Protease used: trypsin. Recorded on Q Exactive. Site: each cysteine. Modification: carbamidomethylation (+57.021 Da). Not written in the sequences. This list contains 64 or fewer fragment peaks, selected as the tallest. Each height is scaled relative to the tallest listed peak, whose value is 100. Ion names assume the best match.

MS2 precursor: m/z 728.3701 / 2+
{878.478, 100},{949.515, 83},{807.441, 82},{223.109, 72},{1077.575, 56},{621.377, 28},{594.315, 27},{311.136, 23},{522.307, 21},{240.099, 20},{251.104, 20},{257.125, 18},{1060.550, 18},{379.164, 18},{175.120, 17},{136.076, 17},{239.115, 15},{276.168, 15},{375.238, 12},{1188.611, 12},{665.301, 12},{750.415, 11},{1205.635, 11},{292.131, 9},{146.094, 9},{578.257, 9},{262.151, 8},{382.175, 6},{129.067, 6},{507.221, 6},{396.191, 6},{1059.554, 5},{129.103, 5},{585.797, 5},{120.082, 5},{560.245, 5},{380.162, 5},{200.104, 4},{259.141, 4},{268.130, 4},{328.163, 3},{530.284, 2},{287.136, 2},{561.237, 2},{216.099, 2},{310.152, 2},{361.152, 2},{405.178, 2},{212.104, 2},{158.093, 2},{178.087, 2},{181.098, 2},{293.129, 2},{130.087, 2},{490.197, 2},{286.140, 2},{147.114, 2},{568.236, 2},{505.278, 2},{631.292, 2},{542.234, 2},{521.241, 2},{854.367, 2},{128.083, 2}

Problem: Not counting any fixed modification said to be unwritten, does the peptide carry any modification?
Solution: None.

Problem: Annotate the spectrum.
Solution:
mz,ion
175.12,y1 +R
276.17,y2 +T
375.24,y3 +V
522.31,y4 +F
621.38,y5 +V
750.42,y6 +E
807.44,y7 +G
878.48,y8 +A
949.52,y9 +A
1077.58,y10 +Q
1205.64,y11 +Q
251.10,b2 +SY
379.16,b3 +Q
507.22,b4 +Q
578.26,b5 +A
158.09,y1-NH3
259.14,y2-NH3
505.28,y4-NH3
1060.55,y10-NH3
530.28,y10-H2O++
1188.61,y11-NH3
594.32,y11-H2O++
361.15,b3-H2O
490.20,b4-NH3
560.25,b5-H2O
561.24,b5-NH3
631.29,b6-H2O
223.11,a2
129.07,AG internal
200.10,QA internal
257.13,QQ internal
268.13,GEV-H2O internal
286.14,GEV internal
292.13,YQ internal
328.16,QQA internal
120.08,imm(F)
136.08,imm(Y)

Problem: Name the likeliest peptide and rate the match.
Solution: SYQQAAGEVFVTR
ID confidence: 0.99
Not ruled out: -